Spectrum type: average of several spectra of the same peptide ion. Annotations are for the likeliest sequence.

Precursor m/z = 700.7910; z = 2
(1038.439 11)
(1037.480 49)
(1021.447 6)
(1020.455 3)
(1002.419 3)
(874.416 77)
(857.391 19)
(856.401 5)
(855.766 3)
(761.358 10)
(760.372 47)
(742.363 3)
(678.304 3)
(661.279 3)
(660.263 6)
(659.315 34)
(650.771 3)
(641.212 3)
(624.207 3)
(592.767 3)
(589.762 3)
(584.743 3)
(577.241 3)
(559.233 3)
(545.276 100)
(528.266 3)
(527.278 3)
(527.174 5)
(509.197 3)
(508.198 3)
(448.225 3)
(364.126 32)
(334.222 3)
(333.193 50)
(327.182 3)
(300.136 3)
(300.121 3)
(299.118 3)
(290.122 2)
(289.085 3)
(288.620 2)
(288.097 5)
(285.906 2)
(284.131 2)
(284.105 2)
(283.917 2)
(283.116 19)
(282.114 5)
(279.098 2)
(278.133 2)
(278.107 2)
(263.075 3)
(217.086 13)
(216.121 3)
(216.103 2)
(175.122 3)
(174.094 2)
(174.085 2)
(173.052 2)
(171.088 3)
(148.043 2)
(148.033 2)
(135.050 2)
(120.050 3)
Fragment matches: {"175.12": "y1", "216.10": "int(NT)", "217.09": "b2", "263.08": "int(DM[+15.9949])", "300.12": "b3-CH4SO", "333.19": "y3", "364.13": "b3", "448.23": "y4", "545.28": "y5", "577.24": "b5-CH4SO", "592.77": "y10^2+", "624.21": "b5-NH3", "659.32": "y6", "742.36": "y7-H2O", "760.37": "y7", "856.40": "y8-H2O", "857.39": "y8-NH3", "874.42": "y8", "1020.46": "y9-NH3", "1037.48": "y9"}
Interpretation: TDM[+15.9949]YNTNPDGTR [0.99]
Modified residues: oxidation on M3
Formula: C55H85N17O24S
Theoretical neutral mass: 1399.5674 Da
Intensity explained: 74%
Backbone bonds with an ion: 9 of 11
Order not shown by the fragments: T1-D2, G10-T11

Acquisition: Organism(s): Zea mays. Fragmentation mode: CID.